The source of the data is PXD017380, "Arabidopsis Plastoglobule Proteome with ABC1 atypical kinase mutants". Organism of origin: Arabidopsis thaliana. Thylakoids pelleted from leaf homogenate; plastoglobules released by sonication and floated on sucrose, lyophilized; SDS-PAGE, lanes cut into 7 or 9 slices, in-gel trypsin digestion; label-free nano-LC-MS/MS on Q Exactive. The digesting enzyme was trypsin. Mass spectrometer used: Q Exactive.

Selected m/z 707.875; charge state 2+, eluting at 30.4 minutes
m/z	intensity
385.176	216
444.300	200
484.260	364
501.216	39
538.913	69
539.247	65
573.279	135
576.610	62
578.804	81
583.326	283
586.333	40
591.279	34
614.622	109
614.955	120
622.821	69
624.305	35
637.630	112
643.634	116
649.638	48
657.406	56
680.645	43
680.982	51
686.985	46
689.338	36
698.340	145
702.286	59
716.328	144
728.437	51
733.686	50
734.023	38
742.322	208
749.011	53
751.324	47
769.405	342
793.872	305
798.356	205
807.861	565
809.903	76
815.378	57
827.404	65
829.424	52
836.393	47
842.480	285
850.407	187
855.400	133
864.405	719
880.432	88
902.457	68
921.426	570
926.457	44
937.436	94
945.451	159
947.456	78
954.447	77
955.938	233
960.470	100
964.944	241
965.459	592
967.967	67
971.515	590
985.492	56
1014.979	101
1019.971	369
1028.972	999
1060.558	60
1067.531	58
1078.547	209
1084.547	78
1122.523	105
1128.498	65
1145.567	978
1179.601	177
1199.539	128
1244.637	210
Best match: GLVC(pam)ENANVLPSK
Confidence: good, 90%
Molecular formula: C60H103N17O20S | Calculated mass: 1413.7286 Da | Matched intensity: 20% | Bond coverage: 7 of 12 | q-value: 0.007 | Neutral mass: 1413.735 Da | Order taken from the database: G1-L2, N8-L10, P11-K13
Matched peaks:
y(6) 657.406
y(7) 728.437
y(8) 842.480
y(9) 971.515
y(10) 1145.567
y(11) 1244.637
y(11)^2 622.821
b(5) 573.279
b(10) 1084.547
b(9)-NH3 954.447
b(10)-NH3 1067.531